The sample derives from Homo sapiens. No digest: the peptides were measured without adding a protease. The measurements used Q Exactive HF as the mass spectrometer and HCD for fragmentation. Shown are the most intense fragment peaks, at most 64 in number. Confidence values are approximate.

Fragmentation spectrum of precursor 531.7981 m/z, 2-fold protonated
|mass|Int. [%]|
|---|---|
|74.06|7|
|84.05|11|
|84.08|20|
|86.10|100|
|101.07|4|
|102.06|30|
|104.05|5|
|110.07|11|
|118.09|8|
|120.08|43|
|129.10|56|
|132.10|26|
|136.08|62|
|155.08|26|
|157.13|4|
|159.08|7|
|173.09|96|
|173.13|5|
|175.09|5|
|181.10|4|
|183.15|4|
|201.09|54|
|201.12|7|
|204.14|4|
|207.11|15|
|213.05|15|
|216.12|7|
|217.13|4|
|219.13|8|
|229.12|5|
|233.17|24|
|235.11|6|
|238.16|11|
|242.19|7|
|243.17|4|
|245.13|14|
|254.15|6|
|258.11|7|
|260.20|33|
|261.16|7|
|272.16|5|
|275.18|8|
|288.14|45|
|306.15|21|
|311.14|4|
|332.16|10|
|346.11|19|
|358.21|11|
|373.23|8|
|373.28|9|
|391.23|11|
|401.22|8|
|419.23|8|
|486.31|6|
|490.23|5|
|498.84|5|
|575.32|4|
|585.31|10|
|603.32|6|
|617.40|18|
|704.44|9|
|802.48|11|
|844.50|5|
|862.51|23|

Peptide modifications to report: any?
No modification to report.

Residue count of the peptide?
Number of residues: 10.

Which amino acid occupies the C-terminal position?
L/I (leucine or isoleucine).

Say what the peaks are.
mz,ion
132.10,y1
260.20,y2
373.28,y3
617.40,y5
704.44,y6
862.51,y8
201.09,b2
258.11,b3
242.19,y2-18
243.17,y2-17
844.50,y8-18
173.09,a2
159.08,int(GT)
217.13,int(PF-28)
233.17,int(FI-28)
245.13,int(PF)
261.16,int(FI)
332.16,int(SPF)
358.21,int(PFI)
486.31,int(PFIK)
74.06,imm(T)
84.05,imm(E-18)
84.08,imm(K-17)
86.10,imm(L/I)
102.06,imm(E)
120.08,imm(F)

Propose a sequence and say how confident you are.
AEGTSPFIKL 0.99